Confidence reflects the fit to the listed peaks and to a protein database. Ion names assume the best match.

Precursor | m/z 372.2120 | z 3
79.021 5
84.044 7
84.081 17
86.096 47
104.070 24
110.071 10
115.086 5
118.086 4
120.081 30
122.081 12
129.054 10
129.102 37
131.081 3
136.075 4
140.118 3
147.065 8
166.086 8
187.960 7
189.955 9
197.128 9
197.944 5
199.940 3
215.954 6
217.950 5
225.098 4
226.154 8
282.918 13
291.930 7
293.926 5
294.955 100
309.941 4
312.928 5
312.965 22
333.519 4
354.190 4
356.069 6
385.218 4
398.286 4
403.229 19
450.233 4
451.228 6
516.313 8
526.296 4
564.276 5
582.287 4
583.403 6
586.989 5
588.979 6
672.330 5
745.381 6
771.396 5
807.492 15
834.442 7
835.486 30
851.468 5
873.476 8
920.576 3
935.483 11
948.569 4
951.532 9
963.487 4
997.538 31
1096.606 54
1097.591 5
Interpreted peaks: y1 +V at 118.086 | y3 +RE at 403.229 | y4 +L at 516.313 | y6 +DN at 745.381 | y7 +K at 873.476 | b8 at 997.538 | y3-H2O at 385.218 | b5-NH3 at 582.287 | b7-NH3 at 851.468 | imm. E-H2O at 84.044 | imm. K-NH3 at 84.081 | imm. L/I at 86.096
Proposed sequence: QIKDNLREV (prob. 0.99)
Elemental formula: C47H83N15O16
Precursor error: -0.0 ppm
Bonds covered: 5 of 8
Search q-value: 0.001
Organism: Homo sapiens
Order not shown by the fragments: Q1-I2, D4-N5, R7-E8

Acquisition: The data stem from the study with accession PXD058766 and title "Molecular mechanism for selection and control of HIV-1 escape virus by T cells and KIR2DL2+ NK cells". Organisms in this study: Homo sapiens and Human immunodeficiency virus 1. Experimental condition: strain: CD4.221-C*12:02; material: B lymphoblastoid cells; treatment: HIV-1 NL4-3 infection; genotype: virus wild type; time: 3 days post infection; extract: HLA class I peptides (W6/32 immunoprecipitation); fraction: odd fraction pool. The samples were not digested with a protease. The instrument was Q Exactive HF.